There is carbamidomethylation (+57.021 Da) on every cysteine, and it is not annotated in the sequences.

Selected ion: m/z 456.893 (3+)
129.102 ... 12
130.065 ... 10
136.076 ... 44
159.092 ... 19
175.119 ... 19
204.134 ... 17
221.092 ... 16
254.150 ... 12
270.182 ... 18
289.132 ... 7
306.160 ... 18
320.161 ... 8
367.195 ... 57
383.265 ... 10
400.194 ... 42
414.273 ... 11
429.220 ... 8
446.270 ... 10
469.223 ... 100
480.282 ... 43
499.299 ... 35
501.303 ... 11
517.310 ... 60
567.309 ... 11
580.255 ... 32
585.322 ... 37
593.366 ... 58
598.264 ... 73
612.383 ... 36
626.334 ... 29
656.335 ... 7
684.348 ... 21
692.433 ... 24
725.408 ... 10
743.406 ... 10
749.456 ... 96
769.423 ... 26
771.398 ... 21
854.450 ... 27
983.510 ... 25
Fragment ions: 136.076 imm. Y; 159.092 imm. W; 175.119 y1; 289.132 y2-NH3; 306.160 y2; 469.223 y3; 567.309 b5-H2O; 580.255 y4-H2O; 585.322 b5; 598.264 y4; 743.406 a6; 771.398 b6
Rank 1: KLVEDWEYMR
Chance of being right: 99%
Elemental formula: C62H93N15O18S | Calculated monoisotopic mass: 1367.6544 Da | Share of listed intensity explained: 35% | Cleavages seen: 5 of 9 | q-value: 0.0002 | Protein: V-type proton ATPase subunit (PPAR00522_LOCUS22465, A0A7S0VQI3) | Protein positions: 84-93 | Order not fixed by the main ion series: K1-D5

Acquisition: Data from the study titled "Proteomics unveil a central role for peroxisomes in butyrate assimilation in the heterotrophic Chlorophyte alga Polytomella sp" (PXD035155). The sample was obtained from Polytomella sp. SAG 198.80. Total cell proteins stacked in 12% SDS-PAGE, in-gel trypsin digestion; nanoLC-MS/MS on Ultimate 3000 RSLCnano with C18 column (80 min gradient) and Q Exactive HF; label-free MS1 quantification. Recorded for this sample: strain: SAG 198.80; material: cells; medium: HBP medium with butyrate (1 gC/L); time: exponential growth phase. Proteins were proteolysed with trypsin. Data were collected on Q Exactive HF.